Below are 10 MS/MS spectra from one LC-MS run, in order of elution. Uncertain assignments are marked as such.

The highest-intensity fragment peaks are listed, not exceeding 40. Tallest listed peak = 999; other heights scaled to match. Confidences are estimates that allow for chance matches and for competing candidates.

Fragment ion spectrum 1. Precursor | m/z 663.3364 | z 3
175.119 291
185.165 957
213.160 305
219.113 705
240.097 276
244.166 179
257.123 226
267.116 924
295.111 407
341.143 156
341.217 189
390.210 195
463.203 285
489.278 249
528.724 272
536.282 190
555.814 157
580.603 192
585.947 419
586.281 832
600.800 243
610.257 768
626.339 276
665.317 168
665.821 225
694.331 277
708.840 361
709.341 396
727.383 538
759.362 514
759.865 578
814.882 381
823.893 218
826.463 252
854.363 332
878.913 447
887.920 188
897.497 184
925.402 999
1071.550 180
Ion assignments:
175.119  y1 +R
390.210  y3 +QS
489.278  y4 +V
626.339  y5 +H
727.383  y6 +T
826.463  y7 +V
897.497  y8 +A
1071.550  y10 +SS
536.282  y10++
600.800  y11++ +E
665.317  y12++ +E
708.840  y13++ +S
759.362  y14++ +T
213.160  b2 +LV
341.217  b3 +Q
814.882  y15-NH3++
878.913  y16-NH3++
185.165  a2
665.821  y12++ 13C
709.341  y13++ 13C
759.865  y14++ 13C
Proposed peptides:
1. LVQQTSEESSAVTHVQSR isolated at M+2	almost certain
Modified residues: none | Calculated mass: 1984.9814 Da | Precursor neutral mass: 1986.987 Da (M+2 peak)

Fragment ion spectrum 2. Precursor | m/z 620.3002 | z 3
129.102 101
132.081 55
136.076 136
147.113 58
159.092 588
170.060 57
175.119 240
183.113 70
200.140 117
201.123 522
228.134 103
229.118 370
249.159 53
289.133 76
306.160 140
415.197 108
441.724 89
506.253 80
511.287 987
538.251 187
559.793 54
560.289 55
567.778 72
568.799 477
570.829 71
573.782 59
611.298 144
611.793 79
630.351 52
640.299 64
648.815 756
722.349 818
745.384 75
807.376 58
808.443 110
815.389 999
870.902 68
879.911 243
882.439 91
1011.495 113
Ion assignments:
175.119  y1 +R
808.443  y7
511.287  y9++ +GR
568.799  y10++ +N[Deamidated]
648.815  y11++ +C[Carbamidomethyl]
722.349  y12++ +F
815.389  y13++ +W
879.911  y14++ +E
229.118  b2 +VE
415.197  b3 +W
559.793  y10-H2O++
560.289  y10-NH3++
640.299  y11-NH3++
870.902  y14-H2O++
201.123  a2
159.092  Imm-W
Proposed peptides:
1. VEWFC[Carbamidomethyl]N[Deamidated]GRPIQTGHR isolated at M+1	less likely
Precursor neutral mass: 1857.879 Da (M+1 peak)

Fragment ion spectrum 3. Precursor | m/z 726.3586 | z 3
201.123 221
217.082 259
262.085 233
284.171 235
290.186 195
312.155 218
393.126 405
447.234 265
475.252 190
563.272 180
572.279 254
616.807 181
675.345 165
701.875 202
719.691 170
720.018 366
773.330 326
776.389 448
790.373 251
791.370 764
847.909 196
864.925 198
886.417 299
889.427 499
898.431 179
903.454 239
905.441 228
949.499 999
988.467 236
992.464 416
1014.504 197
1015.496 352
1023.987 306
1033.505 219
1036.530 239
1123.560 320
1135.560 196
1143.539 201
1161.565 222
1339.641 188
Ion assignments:
284.171  y2 +HK
447.234  y3 +Y
675.345  y5 +ID
790.373  y6 +D
903.454  y7 +L
701.875  y11++
988.467  y16++
1023.987  y17++ +A
773.330  b7
886.417  b8 +L
1014.504  b9 +K
1143.539  b10 +Q[Deamidated]
572.279  b10++
864.925  b15++
563.272  b10-H2O++
719.691  parent-H2O+++
720.018  parent-NH3+++
791.370  y6 13C
Proposed peptides:
1. KADDLDDLKQ[Deamidated]ELDIDYHK isolated at M+2	more likely than not
2. KADDLDDLKQELDIDYHK isolated at M+3	less likely
Deamidation and a 13C precursor both add about 1 Da.
Precursor neutral mass: 2176.054 Da (M+2 peak)

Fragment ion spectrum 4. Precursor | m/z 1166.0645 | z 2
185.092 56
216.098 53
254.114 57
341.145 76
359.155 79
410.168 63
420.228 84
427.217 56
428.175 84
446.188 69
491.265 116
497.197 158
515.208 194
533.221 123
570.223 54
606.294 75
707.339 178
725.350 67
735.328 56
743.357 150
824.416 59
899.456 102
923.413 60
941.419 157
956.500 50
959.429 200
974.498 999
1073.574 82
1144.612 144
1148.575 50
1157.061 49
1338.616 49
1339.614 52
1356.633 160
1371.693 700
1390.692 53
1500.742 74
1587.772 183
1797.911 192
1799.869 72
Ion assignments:
420.228  y3 +C[Carbamidomethyl]LK
491.265  y4 +A
606.294  y5 +D
707.339  y6 +T
974.498  y9 +PGL
1073.574  y10 +V
1371.693  y13 +PSN
1500.742  y14 +E
1587.772  y15 +S
1797.911  y17 +PI
899.456  y17++
185.092  b2 +SP
359.155  b4 +SS
446.188  b5 +S
533.221  b6 +S
743.357  b8 +PI
959.429  b10 +SE
1356.633  b14
254.114  b3-H2O
341.145  b4-H2O
428.175  b5-H2O
515.208  b6-H2O
725.350  b8-H2O
941.419  b10-H2O
1338.616  b14-H2O
1339.614  b14-NH3
427.217  internal PISE
Proposed peptides:
1. SPSSSSPISEPSNVPGLTDAC[Carbamidomethyl]LK isolated at M+1	almost certain
Modified residues: carbamidomethylation on C21 | Calculated mass: 2329.1108 Da | Precursor neutral mass: 2330.114 Da (M+1 peak)

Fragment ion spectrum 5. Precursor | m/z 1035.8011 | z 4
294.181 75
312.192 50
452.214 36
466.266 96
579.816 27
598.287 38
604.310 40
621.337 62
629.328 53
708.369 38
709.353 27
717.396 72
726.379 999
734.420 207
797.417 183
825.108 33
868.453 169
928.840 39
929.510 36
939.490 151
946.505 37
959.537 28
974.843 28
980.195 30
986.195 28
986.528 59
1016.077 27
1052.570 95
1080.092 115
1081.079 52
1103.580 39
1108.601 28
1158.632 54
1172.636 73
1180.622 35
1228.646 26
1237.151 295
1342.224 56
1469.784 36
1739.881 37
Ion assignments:
629.328  y5
726.379  y6 +P
797.417  y7 +A
868.453  y8 +A
939.490  y9 +A
1052.570  y10 +L
1103.580  y32+++
621.337  b6
734.420  b7 +L
959.537  b10 +PGA
1158.632  b12 +QA
1080.092  b21++
1108.601  b22++ +G
1172.636  b23++ +Q
1237.151  b24++ +E
1342.224  b26++ +PL
708.369  y6-H2O
709.353  y6-NH3
604.310  b6-NH3
717.396  b7-NH3
1228.646  b24-NH3++
1469.784  b29-H2O++
294.181  internal PLT-H2O
312.192  internal PLT
452.214  internal PPQE
Proposed peptides:
1. NPPQALLPGAQAPVQQAVHIQGQEPLTATMLAAAPPQEQK isolated at M+1	highly likely
Modified residues: none | Calculated mass: 4138.1633 Da | Precursor neutral mass: 4139.175 Da (M+1 peak)

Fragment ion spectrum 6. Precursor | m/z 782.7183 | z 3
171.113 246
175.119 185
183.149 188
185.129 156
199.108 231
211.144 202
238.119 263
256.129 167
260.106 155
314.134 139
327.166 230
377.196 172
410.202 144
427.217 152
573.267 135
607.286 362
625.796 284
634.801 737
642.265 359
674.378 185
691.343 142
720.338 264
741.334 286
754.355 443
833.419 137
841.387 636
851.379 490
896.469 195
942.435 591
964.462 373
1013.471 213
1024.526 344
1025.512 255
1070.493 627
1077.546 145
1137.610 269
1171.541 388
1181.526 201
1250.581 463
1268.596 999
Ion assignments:
175.119  y1 +R
377.196  y3 +AM
607.286  y5 +TE
754.355  y6 +F
841.387  y7 +S
942.435  y8 +T
1013.471  y9 +A
1070.493  y10 +G
1171.541  y11 +T
1268.596  y12 +P
634.801  y12++
691.343  y13++ +L
185.129  b2 +LA
573.267  b5 +MQE
720.338  b6 +F
851.379  b7 +M
964.462  b8 +I
1077.546  b9 +L
1250.581  y12-H2O
625.796  y12-H2O++
171.113  internal PT-CO
183.149  internal LP-CO
199.108  internal PT
211.144  internal LP
238.119  internal PTG-H2O
256.129  internal PTG
260.106  internal MQ
327.166  internal PTGA
Proposed peptides:
1. LAMQEFMILPTGATSFTEAMR isolated at M+1	almost certain
Modified residues: none | Calculated mass: 2344.1265 Da | Precursor neutral mass: 2345.133 Da (M+1 peak)

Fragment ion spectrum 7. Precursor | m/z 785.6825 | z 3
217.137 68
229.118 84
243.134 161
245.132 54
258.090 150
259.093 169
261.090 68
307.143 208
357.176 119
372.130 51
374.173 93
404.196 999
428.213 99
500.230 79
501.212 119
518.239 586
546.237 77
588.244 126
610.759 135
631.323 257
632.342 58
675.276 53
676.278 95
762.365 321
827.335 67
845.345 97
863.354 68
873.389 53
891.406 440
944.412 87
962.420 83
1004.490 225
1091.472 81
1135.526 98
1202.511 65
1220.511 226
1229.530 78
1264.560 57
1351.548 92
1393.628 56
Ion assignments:
307.143  y2 +C[Carbamidomethyl]K
404.196  y3 +P
518.239  y4 +N
631.323  y5 +L
762.365  y6 +M
891.406  y7 +E
1004.490  y8 +L
1135.526  y9 +M
229.118  b2 +ID
357.176  b3 +Q
428.213  b4 +A
588.244  b5 +C[Carbamidomethyl]
675.276  b6 +S
863.354  b8 +ST
962.420  b9 +V
1091.472  b10 +E
1220.511  b11 +E
1351.548  b12 +M
500.230  y4-H2O
501.212  y4-NH3
873.389  y7-H2O
845.345  b8-H2O
944.412  b9-H2O
217.137  internal ML-CO
243.134  internal LE
245.132  internal ML
258.090  internal PC[Carbamidomethyl]
259.093  internal EE
261.090  internal EM
372.130  internal NPC[Carbamidomethyl]
374.173  internal EML
Proposed peptides:
1. IDQAC[Carbamidomethyl]SSTVEEMLEMLNPC[Carbamidomethyl]K	almost certain
Modified residues: carbamidomethylation on C5 and carbamidomethylation on C19 | Calculated mass: 2354.0262 Da | Precursor neutral mass: 2354.026 Da

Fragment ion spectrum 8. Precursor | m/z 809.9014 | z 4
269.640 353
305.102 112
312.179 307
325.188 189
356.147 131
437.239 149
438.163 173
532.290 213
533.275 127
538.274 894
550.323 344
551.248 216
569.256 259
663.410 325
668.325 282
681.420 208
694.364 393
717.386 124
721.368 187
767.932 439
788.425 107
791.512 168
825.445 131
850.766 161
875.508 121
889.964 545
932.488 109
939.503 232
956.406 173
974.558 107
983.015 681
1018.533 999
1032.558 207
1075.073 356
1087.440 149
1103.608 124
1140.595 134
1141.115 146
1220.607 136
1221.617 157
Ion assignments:
312.179  y2 +HR
538.274  y4 +PE
269.640  y4++
694.364  y6 +GV
767.932  y13++
825.445  y14++ +D
889.964  y15++ +E
939.503  y16++ +V
983.015  y17++ +S
1018.533  y18++ +A
1075.073  y19++ +I
1140.595  y20++ +M
1220.607  y21++ +C[Carbamidomethyl]
569.256  b5
668.325  b6 +V
956.406  b8 +QC[Carbamidomethyl]
438.163  b4-H2O
551.248  b5-H2O
325.188  internal PNL
Proposed peptides:
1. EDPNLVQC[Carbamidomethyl]MIASVEDIRPFLVDGVPEHR isolated at M+1	highly likely
Modified residues: carbamidomethylation on C8 | Calculated mass: 3234.5802 Da | Precursor neutral mass: 3235.576 Da (M+1 peak)

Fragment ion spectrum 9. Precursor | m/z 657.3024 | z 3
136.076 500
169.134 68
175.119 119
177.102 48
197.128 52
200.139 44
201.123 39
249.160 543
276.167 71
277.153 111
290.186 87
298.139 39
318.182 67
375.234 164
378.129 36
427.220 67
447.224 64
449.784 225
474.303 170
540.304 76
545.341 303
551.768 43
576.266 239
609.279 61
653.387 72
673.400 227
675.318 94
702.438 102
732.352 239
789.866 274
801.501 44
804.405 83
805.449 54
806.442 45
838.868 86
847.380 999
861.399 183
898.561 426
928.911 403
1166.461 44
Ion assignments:
175.119  y1 +R
276.167  y2 +T
375.234  y3 +V
474.303  y4 +V
545.341  y5 +A
673.400  y6 +Q
609.279  y10++
732.352  y12++ +FV
789.866  y13++ +D
847.380  y14++ +D
928.911  y15++ +Y
277.153  b2 +LY
1166.461  b9
838.868  y14-NH3++
249.160  a2
201.123  internal VT
378.129  internal DDF
136.076  Imm-Y
Proposed peptides:
1. LYDDFVDEFMQAVVTR with a sodium ion in place of a proton (+21.982 Da); the site is not settled	highly likely
Precursor neutral mass: 1968.885 Da

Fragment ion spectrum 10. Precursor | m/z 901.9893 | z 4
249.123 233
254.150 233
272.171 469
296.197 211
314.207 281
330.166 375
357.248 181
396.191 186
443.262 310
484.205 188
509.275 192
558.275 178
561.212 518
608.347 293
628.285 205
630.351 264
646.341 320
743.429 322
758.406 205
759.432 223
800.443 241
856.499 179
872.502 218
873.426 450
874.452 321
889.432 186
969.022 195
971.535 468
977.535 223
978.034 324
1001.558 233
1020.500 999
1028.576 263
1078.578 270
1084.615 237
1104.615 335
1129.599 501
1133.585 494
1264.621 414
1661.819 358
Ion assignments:
357.248  y3 +LPK
758.406  y7
873.426  y8 +D
1020.500  y9 +F
1133.585  y10 +L
1264.621  y11 +M
314.207  b3 +LVT
608.347  b5 +FF
977.535  b18++
296.197  b3-H2O
443.262  b4-H2O
969.022  b18-NH3++
1104.615  b21-NH3++
396.191  internal TFF
978.034  b18++ 13C
Proposed peptides:
1. LVTFFPTNSDLPKPLPSVLASIMLFDENTGLPK isolated at M+3	highly likely
Modified residues: none | Calculated mass: 3600.9153 Da | Precursor neutral mass: 3603.928 Da (M+3 peak)

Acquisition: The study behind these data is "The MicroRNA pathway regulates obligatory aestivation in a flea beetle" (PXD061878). The sample derives from Psylliodes chrysocephalus. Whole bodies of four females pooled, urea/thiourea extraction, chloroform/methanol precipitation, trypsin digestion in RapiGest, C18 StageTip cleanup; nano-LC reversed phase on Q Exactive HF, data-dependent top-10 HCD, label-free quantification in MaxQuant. Sample details: material: whole body, adult females (pool of 4). The proteins underwent trypsin digestion. Tandem mass spectra were obtained by HCD.